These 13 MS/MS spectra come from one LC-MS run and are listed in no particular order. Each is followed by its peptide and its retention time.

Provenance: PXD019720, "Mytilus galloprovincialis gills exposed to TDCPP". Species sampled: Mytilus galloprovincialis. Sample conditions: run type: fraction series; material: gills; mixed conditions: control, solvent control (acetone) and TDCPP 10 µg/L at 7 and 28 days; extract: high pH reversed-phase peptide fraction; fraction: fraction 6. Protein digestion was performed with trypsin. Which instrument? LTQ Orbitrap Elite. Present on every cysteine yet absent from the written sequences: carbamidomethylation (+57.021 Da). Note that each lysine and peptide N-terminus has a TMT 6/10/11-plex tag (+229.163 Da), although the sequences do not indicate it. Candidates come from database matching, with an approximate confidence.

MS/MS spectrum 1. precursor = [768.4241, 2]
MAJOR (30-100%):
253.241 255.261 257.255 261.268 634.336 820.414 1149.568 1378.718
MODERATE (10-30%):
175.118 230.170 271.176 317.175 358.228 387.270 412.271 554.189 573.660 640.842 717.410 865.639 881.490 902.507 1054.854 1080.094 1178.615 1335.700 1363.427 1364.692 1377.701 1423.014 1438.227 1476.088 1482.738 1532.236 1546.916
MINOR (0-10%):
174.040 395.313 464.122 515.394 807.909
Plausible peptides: {"QFEWLTDVIR": 0.99}
Peak labels: 175.118 (y1); 387.270 (y3); 902.507 (y7); 1178.615 (y9); 358.228 (b1); 634.336 (b3); 820.414 (b4); 1149.568 (b7); 271.176 (y2-NH3); 230.170 (cleaved tag)
tR = 189.3 min

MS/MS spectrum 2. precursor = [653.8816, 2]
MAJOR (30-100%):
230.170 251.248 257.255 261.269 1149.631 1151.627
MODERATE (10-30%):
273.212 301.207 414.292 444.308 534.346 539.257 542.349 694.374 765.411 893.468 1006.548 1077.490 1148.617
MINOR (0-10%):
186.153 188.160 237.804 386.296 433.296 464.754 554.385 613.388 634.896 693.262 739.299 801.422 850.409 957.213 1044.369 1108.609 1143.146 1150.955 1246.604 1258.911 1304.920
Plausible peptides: {"AIQACTGK": 0.99}
Peak labels: 433.296 (y2); 534.346 (y3); 694.374 (y4); 765.411 (y5); 893.468 (y6); 1006.548 (y7); 301.207 (b1); 414.292 (b2); 542.349 (b3); 613.388 (b4); 273.212 (a1); 386.296 (a2); 230.170 (cleaved tag)
tR = 64.5 min

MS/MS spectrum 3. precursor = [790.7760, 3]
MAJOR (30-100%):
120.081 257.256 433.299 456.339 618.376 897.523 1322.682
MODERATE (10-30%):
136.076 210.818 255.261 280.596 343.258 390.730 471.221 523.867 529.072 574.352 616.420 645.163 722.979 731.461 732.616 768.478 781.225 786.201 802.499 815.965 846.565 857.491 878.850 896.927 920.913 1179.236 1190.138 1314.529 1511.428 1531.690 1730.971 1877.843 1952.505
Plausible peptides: {"ILPSQEYFDFVAIGQGK": 0.99}
Peak labels: 433.299 (y2); 618.376 (y4); 731.461 (y5); 802.499 (y6); 343.258 (b1); 456.339 (b2); 768.478 (b5); 897.523 (b6); 1322.682 (b9); 120.081 (immonium F); 136.076 (immonium Y)
tR = 205.4 min

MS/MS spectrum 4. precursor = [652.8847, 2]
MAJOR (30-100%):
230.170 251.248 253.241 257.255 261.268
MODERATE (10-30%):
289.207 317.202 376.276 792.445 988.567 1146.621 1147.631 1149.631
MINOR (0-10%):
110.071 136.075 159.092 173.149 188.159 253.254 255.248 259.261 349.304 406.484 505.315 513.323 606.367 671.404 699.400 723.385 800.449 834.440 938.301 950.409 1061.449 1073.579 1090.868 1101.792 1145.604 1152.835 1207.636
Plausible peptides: {"SPVWTEK": 0.99}
Peak labels: 376.276 (y1); 505.315 (y2); 606.367 (y3); 792.445 (y4); 988.567 (y6); 317.202 (b1); 513.323 (b3); 699.400 (b4); 800.449 (b5); 289.207 (a1); 671.404 (a4); 159.092 (immonium W); 230.170 (cleaved tag)
tR = 98.0 min

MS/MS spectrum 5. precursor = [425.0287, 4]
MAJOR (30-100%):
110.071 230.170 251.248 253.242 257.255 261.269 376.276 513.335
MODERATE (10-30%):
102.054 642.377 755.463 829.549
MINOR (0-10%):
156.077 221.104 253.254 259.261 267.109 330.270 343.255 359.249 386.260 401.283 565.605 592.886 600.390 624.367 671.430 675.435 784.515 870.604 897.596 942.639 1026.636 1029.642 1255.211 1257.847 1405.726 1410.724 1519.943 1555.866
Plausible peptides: {"LKEILEHK": 0.99}
Peak labels: 376.276 (y1); 513.335 (y2); 642.377 (y3); 755.463 (y4); 343.255 (b1); 829.549 (b3); 942.639 (b4); 592.886 (b6++); 359.249 (y1-NH3); 624.367 (y3-H2O); 267.109 (int(EH)); 600.390 (int(KEI)); 102.054 (immonium E); 110.071 (immonium H); 230.170 (cleaved tag)
tR = 105.0 min

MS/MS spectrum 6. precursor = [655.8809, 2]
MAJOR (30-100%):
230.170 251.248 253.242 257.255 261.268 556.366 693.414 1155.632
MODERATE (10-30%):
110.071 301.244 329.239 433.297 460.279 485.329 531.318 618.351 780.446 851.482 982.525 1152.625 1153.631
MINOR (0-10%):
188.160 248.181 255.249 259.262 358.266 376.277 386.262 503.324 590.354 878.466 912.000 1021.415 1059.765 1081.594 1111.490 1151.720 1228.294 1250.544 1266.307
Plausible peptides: {"VMASPYGK": 0.99}
Peak labels: 376.277 (y1); 433.297 (y2); 693.414 (y4); 780.446 (y5); 851.482 (y6); 982.525 (y7); 329.239 (b1); 460.279 (b2); 531.318 (b3); 618.351 (b4); 878.466 (b6); 358.266 (y1-H2O); 301.244 (a1); 503.324 (a3); 590.354 (a4); 230.170 (cleaved tag)
tR = 93.9 min

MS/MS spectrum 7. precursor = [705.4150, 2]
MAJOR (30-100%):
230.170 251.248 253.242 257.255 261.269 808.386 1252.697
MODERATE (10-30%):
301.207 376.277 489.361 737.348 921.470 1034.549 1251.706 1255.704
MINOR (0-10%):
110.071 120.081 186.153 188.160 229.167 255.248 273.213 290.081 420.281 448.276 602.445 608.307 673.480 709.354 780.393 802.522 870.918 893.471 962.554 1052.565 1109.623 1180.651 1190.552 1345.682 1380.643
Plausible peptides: {"AFCEALLK": 0.99}
Peak labels: 376.277 (y1); 489.361 (y2); 602.445 (y3); 673.480 (y4); 802.522 (y5); 962.554 (y6); 1109.623 (y7); 301.207 (b1); 448.276 (b2); 608.307 (b3); 737.348 (b4); 808.386 (b5); 921.470 (b6); 1034.549 (b7); 273.213 (a1); 420.281 (a2); 709.354 (a4); 780.393 (a5); 893.471 (a6); 120.081 (immonium F); 230.170 (cleaved tag)
tR = 134.8 min

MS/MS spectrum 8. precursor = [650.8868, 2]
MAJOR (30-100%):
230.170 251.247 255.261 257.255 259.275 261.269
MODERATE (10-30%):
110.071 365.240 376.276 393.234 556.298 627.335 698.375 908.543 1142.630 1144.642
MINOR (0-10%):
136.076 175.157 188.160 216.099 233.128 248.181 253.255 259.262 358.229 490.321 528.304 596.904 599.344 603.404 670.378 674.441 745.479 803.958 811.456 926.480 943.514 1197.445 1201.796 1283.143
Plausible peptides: {"YYAALNK": 0.99}
Peak labels: 376.276 (y1); 490.321 (y2); 603.404 (y3); 674.441 (y4); 745.479 (y5); 908.543 (y6); 393.234 (b1); 556.298 (b2); 627.335 (b3); 698.375 (b4); 811.456 (b5); 365.240 (a1); 528.304 (a2); 599.344 (a3); 670.378 (a4); 136.076 (immonium Y); 230.170 (cleaved tag)
tR = 101.2 min

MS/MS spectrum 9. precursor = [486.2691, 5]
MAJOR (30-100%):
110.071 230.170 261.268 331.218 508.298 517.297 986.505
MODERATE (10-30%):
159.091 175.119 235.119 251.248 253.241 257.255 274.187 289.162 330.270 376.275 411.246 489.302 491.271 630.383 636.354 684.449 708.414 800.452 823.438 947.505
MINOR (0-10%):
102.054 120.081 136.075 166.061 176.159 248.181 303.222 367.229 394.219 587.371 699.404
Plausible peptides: {"TWISTEHKYDTVPHVR": 0.99}
Peak labels: 175.119 (y1); 274.187 (y2); 411.246 (y3); 508.298 (y4); 708.414 (y6); 823.438 (y7); 986.505 (y8); 331.218 (b1); 517.297 (b2); 630.383 (b3); 947.505 (b6); 394.219 (y3-NH3); 491.271 (y4-NH3); 699.404 (b4-H2O); 800.452 (b5-H2O); 303.222 (a1); 489.302 (a2); 235.119 (int(PH)); 636.354 (int(KYD)); 102.054 (immonium E); 110.071 (immonium H); 136.075 (immonium Y); 159.091 (immonium W); 230.170 (cleaved tag)
tR = 93.1 min

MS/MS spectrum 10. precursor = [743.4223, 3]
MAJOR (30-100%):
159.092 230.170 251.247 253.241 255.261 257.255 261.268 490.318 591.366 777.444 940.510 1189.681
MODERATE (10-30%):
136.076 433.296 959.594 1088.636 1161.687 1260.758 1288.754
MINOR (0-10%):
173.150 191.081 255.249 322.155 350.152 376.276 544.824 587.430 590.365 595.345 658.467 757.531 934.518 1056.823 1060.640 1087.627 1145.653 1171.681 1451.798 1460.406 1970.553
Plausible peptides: {"KAVSDETVYWTGGK": 0.99}
Peak labels: 376.276 (y1); 433.296 (y2); 490.318 (y3); 591.366 (y4); 777.444 (y5); 940.510 (y6); 587.430 (b1); 658.467 (b2); 757.531 (b3); 959.594 (b5); 1088.636 (b6); 544.824 (b6++); 1189.681 (b7); 595.345 (b7++); 1288.754 (b8); 1171.681 (b7-H2O); 1060.640 (a6); 1161.687 (a7); 1260.758 (a8); 322.155 (int(YW-CO)); 350.152 (int(YW)); 136.076 (immonium Y); 159.092 (immonium W); 230.170 (cleaved tag)
tR = 113.1 min

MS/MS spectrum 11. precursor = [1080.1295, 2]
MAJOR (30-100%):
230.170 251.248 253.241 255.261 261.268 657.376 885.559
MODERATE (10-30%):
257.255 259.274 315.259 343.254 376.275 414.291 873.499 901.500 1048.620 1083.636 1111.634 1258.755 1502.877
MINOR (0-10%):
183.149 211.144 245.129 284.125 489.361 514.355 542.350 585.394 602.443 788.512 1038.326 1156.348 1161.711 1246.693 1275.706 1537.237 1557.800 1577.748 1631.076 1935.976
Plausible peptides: {"LAQDPFPLYPGEILK": 0.99}
Peak labels: 376.275 (y1); 489.361 (y2); 602.443 (y3); 788.512 (y5); 885.559 (y6); 1048.620 (y7); 1161.711 (y8); 1258.755 (y9); 1502.877 (y11); 343.254 (b1); 414.291 (b2); 542.350 (b3); 657.376 (b4); 901.500 (b6); 1111.634 (b8); 1557.800 (b12); 315.259 (a1); 514.355 (a3); 873.499 (a6); 1083.636 (a8); 183.149 (int(PL-CO)); 211.144 (int(PL)); 245.129 (int(PF)); 284.125 (int(PGE)); 230.170 (cleaved tag)
tR = 199.7 min

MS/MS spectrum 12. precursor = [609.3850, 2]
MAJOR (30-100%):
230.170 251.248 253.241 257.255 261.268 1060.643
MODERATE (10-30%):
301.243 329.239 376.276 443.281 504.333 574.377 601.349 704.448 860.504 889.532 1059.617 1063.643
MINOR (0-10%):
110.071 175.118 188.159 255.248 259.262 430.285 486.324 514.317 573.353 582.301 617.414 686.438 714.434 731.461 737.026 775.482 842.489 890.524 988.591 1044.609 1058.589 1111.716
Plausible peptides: {"VNASLQK": 0.99}
Peak labels: 376.276 (y1); 504.333 (y2); 617.414 (y3); 704.448 (y4); 775.482 (y5); 889.532 (y6); 329.239 (b1); 443.281 (b2); 514.317 (b3); 601.349 (b4); 714.434 (b5); 842.489 (b6); 686.438 (y4-H2O); 301.243 (a1); 486.324 (a3); 573.353 (a4); 230.170 (cleaved tag)
tR = 77.3 min

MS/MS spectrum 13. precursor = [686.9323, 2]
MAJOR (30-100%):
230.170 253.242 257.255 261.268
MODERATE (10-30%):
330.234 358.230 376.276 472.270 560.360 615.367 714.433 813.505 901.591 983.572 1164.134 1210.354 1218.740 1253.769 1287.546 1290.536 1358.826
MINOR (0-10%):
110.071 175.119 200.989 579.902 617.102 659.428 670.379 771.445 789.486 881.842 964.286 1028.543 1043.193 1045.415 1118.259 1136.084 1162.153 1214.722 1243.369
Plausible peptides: {"QASVVVPSK": 0.98}
Peak labels: 376.276 (y1); 560.360 (y3); 659.428 (y4); 358.230 (b1); 615.367 (b4); 714.433 (b5); 813.505 (b6); 330.234 (a1); 230.170 (cleaved tag)
tR = 87.1 min